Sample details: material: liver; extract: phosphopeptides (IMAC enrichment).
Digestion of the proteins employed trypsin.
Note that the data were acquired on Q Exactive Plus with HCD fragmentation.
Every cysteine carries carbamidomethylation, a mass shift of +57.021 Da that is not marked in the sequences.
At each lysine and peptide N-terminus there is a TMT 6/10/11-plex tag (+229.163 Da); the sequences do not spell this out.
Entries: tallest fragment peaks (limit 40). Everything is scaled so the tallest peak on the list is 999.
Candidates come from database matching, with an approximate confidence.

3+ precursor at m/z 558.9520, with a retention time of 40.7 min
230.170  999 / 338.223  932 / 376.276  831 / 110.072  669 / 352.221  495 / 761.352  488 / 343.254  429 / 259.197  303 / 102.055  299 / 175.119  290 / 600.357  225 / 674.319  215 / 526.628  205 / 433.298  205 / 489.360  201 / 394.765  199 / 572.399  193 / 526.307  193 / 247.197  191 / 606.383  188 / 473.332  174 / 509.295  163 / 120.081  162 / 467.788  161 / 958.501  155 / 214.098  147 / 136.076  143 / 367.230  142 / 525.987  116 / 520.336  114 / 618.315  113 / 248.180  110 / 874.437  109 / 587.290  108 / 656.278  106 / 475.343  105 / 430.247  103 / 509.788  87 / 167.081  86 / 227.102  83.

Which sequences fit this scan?
LPPS[Phospho]PLSSSTSHR
Conf.: 99%

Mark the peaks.
175.12 → y1 +R
587.29 → y5
674.32 → y6 +S
761.35 → y7 +S
874.44 → y8 +L
343.25 → b1 +L
606.38 → b4-H3PO4
110.07 → imm(H)
230.17 → tag ion

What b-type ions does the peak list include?
b1.

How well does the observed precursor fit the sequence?
Expected m/z 558.9520; deviation 0.0 ppm.

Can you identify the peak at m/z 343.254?
The identity of the m/z 343.254 peak is b1: the first residue (L), charge 1+.